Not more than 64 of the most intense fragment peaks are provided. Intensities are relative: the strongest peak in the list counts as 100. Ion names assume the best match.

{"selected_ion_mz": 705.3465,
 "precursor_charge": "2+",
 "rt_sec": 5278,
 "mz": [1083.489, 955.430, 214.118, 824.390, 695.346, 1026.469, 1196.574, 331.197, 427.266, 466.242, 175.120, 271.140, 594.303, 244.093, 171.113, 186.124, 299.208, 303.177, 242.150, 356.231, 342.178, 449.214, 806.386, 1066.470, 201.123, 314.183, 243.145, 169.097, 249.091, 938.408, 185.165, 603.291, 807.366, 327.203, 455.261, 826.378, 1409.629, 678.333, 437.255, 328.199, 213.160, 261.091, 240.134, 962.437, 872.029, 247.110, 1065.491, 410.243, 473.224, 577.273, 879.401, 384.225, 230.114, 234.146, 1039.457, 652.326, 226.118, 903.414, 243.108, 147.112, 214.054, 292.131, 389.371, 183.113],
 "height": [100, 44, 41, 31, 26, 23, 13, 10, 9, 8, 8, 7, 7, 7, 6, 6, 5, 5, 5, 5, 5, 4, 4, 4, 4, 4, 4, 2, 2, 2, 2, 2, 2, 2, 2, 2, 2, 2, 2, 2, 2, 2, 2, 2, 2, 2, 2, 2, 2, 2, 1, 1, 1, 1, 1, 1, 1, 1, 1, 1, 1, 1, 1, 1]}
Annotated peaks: 175.12 -> y1 +R | 303.18 -> y2 +Q | 466.24 -> y3 +Y | 594.30 -> y4 +Q | 695.35 -> y5 +T | 824.39 -> y6 +E | 955.43 -> y7 +M | 1026.47 -> y8 +A | 1083.49 -> y9 +G | 1196.57 -> y10 +L | 214.12 -> b3 +GGV | 327.20 -> b4 +L | 384.23 -> b5 +G | 455.26 -> b6 +A | 449.21 -> y3-NH3 | 577.27 -> y4-NH3 | 806.39 -> y6-H2O | 807.37 -> y6-NH3 | 938.41 -> y7-NH3 | 1066.47 -> y9-NH3 | 437.26 -> b6-H2O | 186.12 -> a3 | 299.21 -> a4 | 356.23 -> a5 | 427.27 -> a6 | 171.11 -> int LG | 185.17 -> int VL-CO | 213.16 -> int VL | 230.11 -> int TQ | 242.15 -> int LGA | 261.09 -> int ME | 292.13 -> int QY
Ranked matches: {"GGVLGAMETQYQR": 0.99}
PTMs: none
Elemental formula: C59H96N18O20S
Explained intensity: 83%
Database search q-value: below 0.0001
From protein: Fused isobutyryl-CoA mutase (icmF, A0A162G9V9)
Species: Bdellovibrio bacteriovorus

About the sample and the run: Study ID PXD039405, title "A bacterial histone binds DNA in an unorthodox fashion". Experimental condition: organism: Bdellovibrio bacteriovorus; material: cells; extract: whole cell extract; method: Q Exactive, HCD, 120 min gradient. The protease used was trypsin. MS/MS fragmentation: HCD.